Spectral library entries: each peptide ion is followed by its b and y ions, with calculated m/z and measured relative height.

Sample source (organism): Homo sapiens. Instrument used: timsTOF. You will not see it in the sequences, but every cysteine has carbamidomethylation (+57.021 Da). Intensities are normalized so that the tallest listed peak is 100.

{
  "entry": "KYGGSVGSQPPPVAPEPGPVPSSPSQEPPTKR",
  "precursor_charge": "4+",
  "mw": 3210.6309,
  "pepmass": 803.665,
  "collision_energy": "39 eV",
  "data": [[578.2933, 68, "b12++"], [598.3671, 87, "y5"], [655.8386, 76, "y12++"], [736.3624, 45, "b8"], [753.8992, 65, "y14++"], [830.9363, 45, "y16++"], [864.4210, 46, "b9"], [942.5003, 53, "y8"], [943.9839, 33, "y18++"], [1043.5338, 7, "b22++"], [1077.5631, 100, "y21++"], [1126.5851, 36, "y10"], [1325.6848, 34, "b14"]]
}

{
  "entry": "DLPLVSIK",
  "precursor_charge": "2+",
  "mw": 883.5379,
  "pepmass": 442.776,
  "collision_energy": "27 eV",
  "data": [[326.1711, 40, "b3"], [347.2289, 12, "y3"], [439.2551, 9, "b4"], [538.3235, 100, "b5"], [559.3813, 7, "y5"], [656.4341, 5, "y6"], [738.4396, 11, "b7"]]
}

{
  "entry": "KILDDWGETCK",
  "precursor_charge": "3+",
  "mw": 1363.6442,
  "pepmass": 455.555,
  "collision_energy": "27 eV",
  "data": [[307.1435, 46, "y2"], [355.2704, 20, "b3"], [408.1911, 100, "y3"], [448.1844, 31, "y7++"], [470.2973, 50, "b4"], [537.2337, 20, "y4"], [585.3243, 64, "b5"], [594.2552, 47, "y5"]]
}

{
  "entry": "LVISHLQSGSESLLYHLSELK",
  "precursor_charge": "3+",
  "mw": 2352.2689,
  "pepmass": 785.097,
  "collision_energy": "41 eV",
  "data": [[260.1969, 57, "y2"], [363.7109, 39, "y6++"], [413.2758, 36, "b4"], [445.2425, 79, "y7++"], [476.2715, 52, "y4"], [550.3348, 49, "b5"], [576.3064, 12, "b11++"], [589.3555, 55, "y5"], [601.8426, 48, "y10++"], [619.8224, 58, "b12++"], [663.4188, 42, "b6"], [676.3644, 22, "b13++"], [726.4145, 51, "y6"], [791.4774, 21, "b7"], [814.4381, 25, "b15++"], [845.9360, 51, "y15++"], [878.5094, 39, "b8"], [882.9676, 28, "b16++"], [889.4778, 32, "y7"], [902.4780, 53, "y16++"], [935.5309, 27, "b9"], [939.5096, 54, "b17++"], [971.0074, 40, "y17++"], [1002.5618, 69, "y8"], [1014.5234, 100, "y18++"], [1047.5469, 14, "b19++"], [1071.0656, 55, "y19++"], [1115.6459, 36, "y9"], [1151.6055, 20, "b11"], [1202.6780, 24, "y10"], [1238.6376, 11, "b12"], [1351.7216, 20, "b13"], [1627.8690, 36, "b15"]]
}

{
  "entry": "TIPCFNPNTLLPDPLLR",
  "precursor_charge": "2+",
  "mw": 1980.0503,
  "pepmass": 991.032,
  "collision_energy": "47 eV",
  "data": [[498.3398, 100, "y4"], [613.3668, 69, "y5"], [710.4196, 39, "y6"], [733.3338, 48, "b6"], [823.5036, 55, "y7"], [944.4294, 26, "b8"], [1037.6354, 67, "y9"], [1248.7311, 52, "y11"], [1509.8424, 69, "y13"]]
}

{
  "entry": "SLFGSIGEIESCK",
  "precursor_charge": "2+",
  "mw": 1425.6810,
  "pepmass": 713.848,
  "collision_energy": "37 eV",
  "data": [[394.1755, 26, "y3"], [492.2453, 39, "b5"], [523.2181, 66, "y4"], [636.3021, 62, "y5"], [822.3662, 100, "y7"], [935.4503, 82, "y8"], [1022.4823, 9, "y9"], [1079.5038, 30, "y10"], [1226.5721, 8, "y11"]]
}

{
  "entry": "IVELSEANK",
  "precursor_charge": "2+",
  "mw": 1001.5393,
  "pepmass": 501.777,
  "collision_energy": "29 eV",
  "data": [[261.1557, 65, "y2"], [332.1928, 35, "y3"], [342.2024, 15, "b3"], [455.2864, 51, "b4"], [461.2354, 35, "y4"], [548.2675, 55, "y5"], [661.3515, 56, "y6"], [742.3981, 22, "b7"], [790.3941, 100, "y7"], [889.4625, 36, "y8"]]
}

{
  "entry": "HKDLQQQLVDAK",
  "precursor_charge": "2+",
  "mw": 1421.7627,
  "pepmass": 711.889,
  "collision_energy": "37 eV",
  "data": [[266.1612, 63, "b2"], [333.1768, 100, "y3"], [381.1881, 34, "b3"], [432.2453, 89, "y4"], [545.3293, 31, "y5"], [622.3307, 76, "b5"], [673.3879, 26, "y6"], [801.4465, 22, "y7"], [878.4479, 24, "b7"], [929.5051, 49, "y8"], [991.5320, 37, "b8"], [1042.5891, 53, "y9"], [1090.6003, 22, "b9"], [1157.6161, 93, "y10"], [1205.6273, 40, "b10"]]
}

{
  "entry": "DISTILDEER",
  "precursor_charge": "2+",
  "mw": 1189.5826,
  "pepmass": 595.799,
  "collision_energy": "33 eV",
  "data": [[229.1183, 57, "b2"], [433.2041, 50, "y3"], [548.2311, 79, "y4"], [661.3151, 100, "y5"], [774.3992, 91, "y6"], [875.4469, 59, "y7"], [962.4789, 55, "y8"]]
}

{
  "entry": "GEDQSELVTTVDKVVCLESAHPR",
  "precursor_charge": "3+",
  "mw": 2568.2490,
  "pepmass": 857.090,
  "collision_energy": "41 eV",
  "data": [[272.1717, 79, "y2"], [302.0983, 66, "b3"], [405.2169, 75, "y7++"], [409.2306, 62, "y3"], [430.1569, 79, "b4"], [480.2677, 29, "y4"], [517.1889, 63, "b5"], [567.2997, 12, "y5"], [646.2314, 44, "b6"], [696.3423, 47, "y6"], [705.8616, 88, "y12++"], [755.3958, 50, "y13++"], [759.3156, 35, "b7"], [800.9069, 63, "b15++"], [805.9196, 71, "y14++"], [809.4265, 29, "y7"], [856.4434, 59, "y15++"], [858.3840, 34, "b8"], [905.9777, 100, "y16++"], [962.5197, 62, "y17++"], [969.4571, 96, "y8"], [1027.0410, 66, "y18++"], [1068.5255, 47, "y9"], [1070.5570, 54, "y19++"], [1134.5863, 38, "y20++"], [1167.5939, 48, "y10"], [1192.0997, 8, "y21++"]]
}

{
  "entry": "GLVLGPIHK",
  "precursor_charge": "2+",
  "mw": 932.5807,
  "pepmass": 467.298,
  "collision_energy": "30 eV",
  "data": [[270.1812, 39, "b3"], [284.1717, 21, "y2"], [397.2558, 2, "y3"], [494.3085, 23, "y4"], [551.3300, 87, "y5"], [664.4141, 100, "y6"], [763.4825, 28, "y7"], [787.4825, 16, "b8"]]
}